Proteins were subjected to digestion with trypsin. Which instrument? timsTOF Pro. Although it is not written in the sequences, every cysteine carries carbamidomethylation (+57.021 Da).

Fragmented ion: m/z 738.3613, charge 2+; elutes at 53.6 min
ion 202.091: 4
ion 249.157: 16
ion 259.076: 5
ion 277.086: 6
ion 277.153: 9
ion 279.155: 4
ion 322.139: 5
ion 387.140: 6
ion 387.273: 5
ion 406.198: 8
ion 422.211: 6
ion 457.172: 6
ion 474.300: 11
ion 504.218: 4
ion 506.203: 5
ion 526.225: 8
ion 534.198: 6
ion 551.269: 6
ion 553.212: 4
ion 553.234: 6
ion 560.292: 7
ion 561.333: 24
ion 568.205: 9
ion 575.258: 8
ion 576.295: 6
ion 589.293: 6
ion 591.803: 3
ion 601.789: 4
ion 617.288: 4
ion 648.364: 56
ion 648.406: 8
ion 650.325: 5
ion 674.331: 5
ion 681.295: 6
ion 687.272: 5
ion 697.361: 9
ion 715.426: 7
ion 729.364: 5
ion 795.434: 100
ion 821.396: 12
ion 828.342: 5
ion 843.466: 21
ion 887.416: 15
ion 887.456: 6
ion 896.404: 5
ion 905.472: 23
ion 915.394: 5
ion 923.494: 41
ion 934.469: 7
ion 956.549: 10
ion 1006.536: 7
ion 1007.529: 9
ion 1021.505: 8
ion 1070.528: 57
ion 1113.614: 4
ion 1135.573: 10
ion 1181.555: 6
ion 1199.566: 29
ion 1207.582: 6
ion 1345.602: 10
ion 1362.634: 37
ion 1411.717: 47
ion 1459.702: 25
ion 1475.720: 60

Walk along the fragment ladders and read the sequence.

Charge 2+ and m/z 738.3613 put the neutral mass of the precursor at 1474.708 Da.

y series, read from the C-terminus, starting from water plus a proton (19.018):
y? 387.273: +368.255 = a gap that this step does not resolve
y? 474.300: +87.027 = S
y? 561.333: +87.033 = S
y? 648.364: +87.031 = S
y? 795.434: +147.070 = F
y? 923.494: +128.060 = Q
y? 1070.528: +147.034 = M(+15.99)
y? 1199.566: +129.038 = E
y? 1362.634: +163.068 = Y
How far from the last y ion to MH+? 113.08 = L/I

Beginning at a proton (1.007), read the b ions from the N-terminus:
b2 277.153: +276.146 = possibly L/I + Y
b3 406.198: +129.045 = E
b4 553.234: +147.036 = M(+15.99)
b5 681.295: +128.061 = Q
b7 915.394: +234.099 = possibly A + Y, or F + S, or H + P

These singly charged ions give only part of the sequence: LYEM[+15.9949]QFSSS{368.255}. Each L may be isoleucine.

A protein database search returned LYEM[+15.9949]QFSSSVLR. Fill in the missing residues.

- VLR: calculated 368.254, observed 368.255
The peptide's calculated mass is 1474.713 Da.

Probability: 99%
Marked peaks: 249.157 [a2], 259.076 [int. EM[+15.9949]-H2O], 277.086 [int. EM[+15.9949]], 277.153 [b2], 322.139 [int. FSS], 387.273 [y3], 406.198 [b3], 474.300 [y4], 553.234 [b4], 561.333 [y5], 568.205 [int. YEM[+15.9949]Q], 617.288 [b5-CH4SO], 648.364 [y6], 681.295 [b5], 729.364 [precursor-H2O++], 795.434 [y7], 905.472 [y8-H2O], 915.394 [b7], 923.494 [y8], 1006.536 [y9-CH4SO], 1070.528 [y9], 1135.573 [y10-CH4SO], 1181.555 [y10-H2O], 1199.566 [y10], 1345.602 [y11-NH3], 1362.634 [y11], 1475.720 [precursor]
Probable second peptide in the scan: GAAAGESLFVANHAY (2+, m/z 739.35): 504.218 [y4], 575.258 [y5], 821.396 [y7], 1021.505 [y9]